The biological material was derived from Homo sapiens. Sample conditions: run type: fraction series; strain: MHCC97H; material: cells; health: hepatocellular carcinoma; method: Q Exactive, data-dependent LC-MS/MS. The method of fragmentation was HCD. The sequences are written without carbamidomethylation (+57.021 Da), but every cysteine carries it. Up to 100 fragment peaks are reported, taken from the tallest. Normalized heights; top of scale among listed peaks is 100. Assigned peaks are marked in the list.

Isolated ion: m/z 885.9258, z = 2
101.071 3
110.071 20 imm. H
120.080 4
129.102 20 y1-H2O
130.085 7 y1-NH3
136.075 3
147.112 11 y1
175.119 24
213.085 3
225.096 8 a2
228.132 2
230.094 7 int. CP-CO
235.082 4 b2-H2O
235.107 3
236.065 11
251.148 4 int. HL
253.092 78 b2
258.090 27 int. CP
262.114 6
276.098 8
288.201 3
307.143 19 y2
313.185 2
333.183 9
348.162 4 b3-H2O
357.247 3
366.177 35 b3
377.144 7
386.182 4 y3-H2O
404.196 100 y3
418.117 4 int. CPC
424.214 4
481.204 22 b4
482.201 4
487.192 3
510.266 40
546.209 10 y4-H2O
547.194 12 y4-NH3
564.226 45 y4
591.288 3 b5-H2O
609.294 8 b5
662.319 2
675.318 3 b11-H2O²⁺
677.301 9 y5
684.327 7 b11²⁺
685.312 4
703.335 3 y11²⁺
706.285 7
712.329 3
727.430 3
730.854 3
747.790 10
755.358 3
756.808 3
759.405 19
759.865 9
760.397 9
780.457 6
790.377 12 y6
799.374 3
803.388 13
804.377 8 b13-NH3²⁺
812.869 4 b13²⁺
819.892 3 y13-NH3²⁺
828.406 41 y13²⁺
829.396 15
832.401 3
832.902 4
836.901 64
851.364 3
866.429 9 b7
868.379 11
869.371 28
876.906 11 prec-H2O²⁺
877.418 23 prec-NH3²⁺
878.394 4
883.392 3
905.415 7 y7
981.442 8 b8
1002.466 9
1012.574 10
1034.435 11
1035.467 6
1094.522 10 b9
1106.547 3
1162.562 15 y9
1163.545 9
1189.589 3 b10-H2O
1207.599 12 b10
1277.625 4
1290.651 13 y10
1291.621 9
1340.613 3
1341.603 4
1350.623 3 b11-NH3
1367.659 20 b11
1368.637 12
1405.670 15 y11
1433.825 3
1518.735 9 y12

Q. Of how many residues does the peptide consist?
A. It contains 14 residues.

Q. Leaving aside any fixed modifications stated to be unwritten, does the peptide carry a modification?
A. No, none.

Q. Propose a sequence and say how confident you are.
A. DHLDKKEDLICPCK
Estimated probability: 99%